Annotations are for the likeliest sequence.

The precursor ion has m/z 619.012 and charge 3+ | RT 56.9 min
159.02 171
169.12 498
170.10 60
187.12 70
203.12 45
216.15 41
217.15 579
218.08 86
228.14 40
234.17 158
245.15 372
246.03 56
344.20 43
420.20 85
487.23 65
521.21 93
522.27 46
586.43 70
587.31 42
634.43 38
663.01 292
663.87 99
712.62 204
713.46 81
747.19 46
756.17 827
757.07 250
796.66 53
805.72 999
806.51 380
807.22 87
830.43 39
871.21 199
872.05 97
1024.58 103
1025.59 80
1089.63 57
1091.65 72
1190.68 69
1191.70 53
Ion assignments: 159.02: imm W; 217.15: a2; 228.14: b2-NH3; 234.17: y2; 245.15: b2; 344.20: b3; 420.20: y3; 521.21: y4; 634.43: y5; 663.01: y12++; 712.62: y13++; 756.17: y14++; 796.66: y15-H2O++; 805.72: y15++; 871.21: y16++; 1024.58: y9 or b10
Rank 1: LMVSVSGRPPPVITWSK as its M+1 isotope (moderate, 80%)

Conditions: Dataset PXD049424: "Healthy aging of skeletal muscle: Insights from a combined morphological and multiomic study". Sample from Homo sapiens. Recorded for this sample: material: skeletal muscle biopsy; clinical group: healthy (no neuromuscular disorder); extract: whole tissue protein lysate, tryptic digest. Peptides were generated by digestion with trypsin. Tandem mass spectra were obtained on Orbitrap Fusion Lumos by means of HCD fragmentation. Fragment masses are of low resolution, good to about 0.5 m/z.